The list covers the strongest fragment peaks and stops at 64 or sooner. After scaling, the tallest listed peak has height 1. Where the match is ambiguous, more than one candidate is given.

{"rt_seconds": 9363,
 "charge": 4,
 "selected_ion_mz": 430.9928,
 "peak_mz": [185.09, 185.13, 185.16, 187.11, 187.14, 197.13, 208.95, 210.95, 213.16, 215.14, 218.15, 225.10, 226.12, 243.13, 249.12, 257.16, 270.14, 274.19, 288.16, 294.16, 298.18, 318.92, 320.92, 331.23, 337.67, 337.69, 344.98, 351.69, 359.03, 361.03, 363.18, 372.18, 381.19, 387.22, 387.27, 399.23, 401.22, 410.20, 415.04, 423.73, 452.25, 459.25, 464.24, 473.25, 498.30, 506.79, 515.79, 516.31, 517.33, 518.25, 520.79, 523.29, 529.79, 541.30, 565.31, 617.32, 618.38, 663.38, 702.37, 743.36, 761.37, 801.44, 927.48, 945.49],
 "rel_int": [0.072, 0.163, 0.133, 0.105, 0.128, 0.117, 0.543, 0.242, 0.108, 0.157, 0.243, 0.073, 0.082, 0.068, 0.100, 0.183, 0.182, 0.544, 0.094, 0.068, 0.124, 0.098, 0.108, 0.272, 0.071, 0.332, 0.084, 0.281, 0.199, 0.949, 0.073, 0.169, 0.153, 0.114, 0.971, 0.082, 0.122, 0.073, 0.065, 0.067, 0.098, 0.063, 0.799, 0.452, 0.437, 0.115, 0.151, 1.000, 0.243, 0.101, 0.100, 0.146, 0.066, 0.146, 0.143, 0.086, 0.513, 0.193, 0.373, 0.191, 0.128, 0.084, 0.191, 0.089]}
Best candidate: AISHGVHVGSIFELVR 99%
Elemental formula: C78H125N23O21
Monoisotopic mass: 1719.9420 Da
Intensity explained: 51%
Cleavages seen: 9 of 15
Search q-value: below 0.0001
Protein match: Tryptophan synthase alpha chain (trpA, Q8KEZ7)
Position in protein: 69-84
Species: Chlorobaculum tepidum
Order taken from the database: A1-I2, S3-V6, G9-S10, V15-R16
Interpreted peaks: {"516.31": "y4", "387.27": "y3", "464.24": "b10-H2O^2", "274.19": "y2", "473.25": "b10^2", "498.30": "y4-H2O", "702.37": "b7", "351.69": "b7^2", "663.38": "y5", "927.48": "b10-H2O", "257.16": "y2-NH3", "185.13": "b2", "215.14": "EL-CO internal", "381.19": "SHGV internal", "565.31": "b6", "185.16": "LV-CO internal", "401.22": "b8^2", "213.16": "LV internal", "520.79": "b11-H2O^2", "452.25": "y8-NH3^2", "945.49": "b10", "801.44": "b8", "225.10": "SH internal", "294.16": "HGV internal", "243.13": "EL internal", "529.79": "b11^2"}

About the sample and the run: Organism of origin: Chlorobaculum tepidum TLS. Conditions of this sample: material: whole cell lysate; time: 40 hours post incubation. Digestion: trypsin. Tandem mass spectra were obtained by HCD.